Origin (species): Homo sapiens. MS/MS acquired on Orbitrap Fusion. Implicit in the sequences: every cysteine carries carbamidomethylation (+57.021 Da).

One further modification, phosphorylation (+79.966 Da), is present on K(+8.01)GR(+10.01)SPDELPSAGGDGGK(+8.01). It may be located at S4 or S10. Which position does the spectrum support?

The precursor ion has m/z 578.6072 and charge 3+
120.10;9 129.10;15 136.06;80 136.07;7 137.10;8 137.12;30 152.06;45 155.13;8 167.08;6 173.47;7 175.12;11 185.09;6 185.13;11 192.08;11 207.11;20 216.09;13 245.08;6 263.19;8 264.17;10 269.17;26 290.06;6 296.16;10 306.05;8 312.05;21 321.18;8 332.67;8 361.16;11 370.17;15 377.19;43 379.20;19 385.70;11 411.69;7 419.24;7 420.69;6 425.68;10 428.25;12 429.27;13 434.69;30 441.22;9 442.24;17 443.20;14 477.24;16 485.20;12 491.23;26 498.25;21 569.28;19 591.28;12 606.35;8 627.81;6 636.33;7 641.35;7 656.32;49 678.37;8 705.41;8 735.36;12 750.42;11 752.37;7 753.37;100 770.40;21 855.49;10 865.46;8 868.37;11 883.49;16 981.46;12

y9++ at 377.19, y8+ at 656.32 and y9+ at 753.37 can be explained by S4 but not by S10. So it is S4: K(+8.01)GR(+10.01)S(+79.97)PDELPSAGGDGGK(+8.01).

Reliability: secure, 99%
Peak identities:
* 137.12 = y1-H2O+
* 155.13 = y1+
* 167.08 = int PS-H2O
* 185.09 = int PS
* 245.08 = int DE
* 269.17 = y3+
* 321.18 = b6-H3PO4++
* 361.16 = b6-H2O++
* 370.17 = b6++
* 377.19 = y9++
* 385.70 = b7-H3PO4++
* 429.27 = b4-H3PO4+
* 434.69 = b7++
* 441.22 = y5+
* 442.24 = b8-H3PO4++
* 485.20 = int PSAGGD
* 491.23 = b8++
* 498.25 = y6+
* 569.28 = y7+
* 641.35 = b6-H3PO4+
* 656.32 = y8+
* 735.36 = y9-H2O+
* 753.37 = y9+
* 770.40 = b7-H3PO4+
* 868.37 = b7+
* 883.49 = b8-H3PO4+
* 981.46 = b8+